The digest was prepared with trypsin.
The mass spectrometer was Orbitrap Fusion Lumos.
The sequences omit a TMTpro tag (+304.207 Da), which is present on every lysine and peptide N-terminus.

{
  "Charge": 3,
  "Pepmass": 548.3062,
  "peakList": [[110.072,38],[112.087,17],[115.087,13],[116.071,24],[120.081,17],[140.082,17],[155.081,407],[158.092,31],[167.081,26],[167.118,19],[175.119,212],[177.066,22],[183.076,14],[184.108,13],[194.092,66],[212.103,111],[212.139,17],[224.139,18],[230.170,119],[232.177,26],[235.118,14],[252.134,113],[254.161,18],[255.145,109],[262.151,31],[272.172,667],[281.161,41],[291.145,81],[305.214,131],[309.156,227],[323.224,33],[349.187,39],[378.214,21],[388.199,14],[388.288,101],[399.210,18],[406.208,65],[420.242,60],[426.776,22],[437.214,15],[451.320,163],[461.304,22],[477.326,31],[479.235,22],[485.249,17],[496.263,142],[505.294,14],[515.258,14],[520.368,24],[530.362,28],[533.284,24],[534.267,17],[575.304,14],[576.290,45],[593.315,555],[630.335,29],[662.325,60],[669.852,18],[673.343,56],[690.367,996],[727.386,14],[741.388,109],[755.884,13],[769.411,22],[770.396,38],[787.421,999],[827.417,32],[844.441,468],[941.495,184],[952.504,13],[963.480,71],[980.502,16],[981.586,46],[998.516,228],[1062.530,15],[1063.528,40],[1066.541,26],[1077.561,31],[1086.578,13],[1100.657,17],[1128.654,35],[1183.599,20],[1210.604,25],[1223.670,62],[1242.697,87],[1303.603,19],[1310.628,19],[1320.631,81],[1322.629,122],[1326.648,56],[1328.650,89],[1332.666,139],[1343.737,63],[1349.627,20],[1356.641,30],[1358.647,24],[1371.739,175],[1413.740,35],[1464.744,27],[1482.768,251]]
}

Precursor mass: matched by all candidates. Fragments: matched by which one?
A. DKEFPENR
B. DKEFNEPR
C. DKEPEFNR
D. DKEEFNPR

Answer: B
How many b and y ions match? 8 for A, 11 for B, 6 for C and 9 for D.

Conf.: confident, 99%
Labelled peaks:
  112.087 imm. R-NH3
  120.081 imm. F
  158.092 y1-NH3
  175.119 y1
  254.161 y2-H2O
  255.145 y2-NH3
  272.172 y2
  305.214 whole tag
  420.242 b1
  426.776 b2^2
  515.258 y4
  662.325 y5
  981.586 b3
  1100.657 a4
  1128.654 b4
  1223.670 y7
  1242.697 b5
  1343.737 a6
  1371.739 b6